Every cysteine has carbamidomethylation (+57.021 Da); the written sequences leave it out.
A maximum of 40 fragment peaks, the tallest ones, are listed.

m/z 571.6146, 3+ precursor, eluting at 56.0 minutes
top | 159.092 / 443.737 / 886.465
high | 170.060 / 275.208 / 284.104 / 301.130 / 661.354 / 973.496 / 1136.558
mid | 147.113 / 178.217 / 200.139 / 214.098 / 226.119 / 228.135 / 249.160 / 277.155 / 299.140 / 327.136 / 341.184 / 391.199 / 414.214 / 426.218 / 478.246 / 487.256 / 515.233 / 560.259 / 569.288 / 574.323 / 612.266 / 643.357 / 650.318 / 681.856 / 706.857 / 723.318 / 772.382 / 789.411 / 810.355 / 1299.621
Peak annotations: y1 at 147.113; y2 at 275.208; y5 at 574.323; y6 at 661.354; y7 at 789.411; y8 at 886.465; y8 2+ at 443.737; y9 at 973.496; y9 2+ at 487.256; y10 at 1136.558; y11 at 1299.621; y11 2+ at 650.318; y12 2+ at 706.857; b2 at 301.130; b3 at 414.214; y7-NH3 at 772.382; y9-H2O 2+ at 478.246; b2-NH3 at 284.104; b5-NH3 at 723.318; b6-NH3 at 810.355; int NI-CO at 200.139; int PQ at 226.119; int NI at 228.135; int IY-CO at 249.160; int IY at 277.155; int YY-CO at 299.140; int YY at 327.136; int PDK at 341.184; int NIY at 391.199; int PQSSPD at 612.266; imm(W) at 159.092
Top hit: WNIYYSPQSSPDKK
Confidence: 99%
Lower-ranked matches: none in contention
PTMs: none; Formula: C79H113N19O24; Error: +0.8 ppm; Explained intensity: 84%; Backbone bonds with an ion: 10 of 13; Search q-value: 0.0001; Neutral mass: 1711.822 Da

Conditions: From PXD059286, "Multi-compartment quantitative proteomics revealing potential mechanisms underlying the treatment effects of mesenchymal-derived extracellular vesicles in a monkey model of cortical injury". Organism of origin: Macaca mulatta. Sample details: material: depleted plasma; health: cortical injury of primary motor cortex; time: 14 days after injury (before second infusion). The proteins were cleaved with trypsin. Instrument: Orbitrap Fusion Lumos; fragmentation: HCD.